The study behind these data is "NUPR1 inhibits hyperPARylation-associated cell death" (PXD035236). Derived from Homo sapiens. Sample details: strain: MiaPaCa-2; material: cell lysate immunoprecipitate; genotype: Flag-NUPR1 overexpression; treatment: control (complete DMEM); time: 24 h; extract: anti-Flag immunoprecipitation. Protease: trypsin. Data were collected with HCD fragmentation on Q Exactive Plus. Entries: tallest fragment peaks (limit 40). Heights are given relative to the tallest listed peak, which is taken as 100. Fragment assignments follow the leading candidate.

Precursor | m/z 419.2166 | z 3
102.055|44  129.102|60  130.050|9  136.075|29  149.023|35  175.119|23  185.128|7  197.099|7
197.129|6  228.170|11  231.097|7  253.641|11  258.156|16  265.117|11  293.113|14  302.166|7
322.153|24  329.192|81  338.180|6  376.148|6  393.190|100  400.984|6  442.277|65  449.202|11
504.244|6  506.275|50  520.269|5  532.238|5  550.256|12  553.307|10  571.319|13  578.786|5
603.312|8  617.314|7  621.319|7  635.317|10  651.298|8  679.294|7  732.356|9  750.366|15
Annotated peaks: y3 = 393.190, y3-64 = 329.192, y4-64 = 442.277, y4 = 506.275, immonium E = 102.055, immonium Y = 136.075, y2 = 322.153, y1 = 175.119, y2-64 = 258.156, b6 = 750.366, int. YE = 293.113, y5-64 = 571.319, int. YE-28 = 265.117, b2 = 228.170, y4(2+) = 253.641, y5 = 635.317, b6-18 = 732.356, b5-18 = 603.312, b5 = 621.319, int. LA = 185.128, y3(2+) = 197.099, int. ET = 231.097, y9(2+) = 578.786
Suggested sequence: VKYETELAM[Oxidation]R, confident, 99%
Elemental formula: C54H90N14O18S
Theoretical neutral mass: 1254.6278 Da
Matched intensity: 73%
Bonds covered: 7 of 9
Order not shown by the fragments: Y3-T5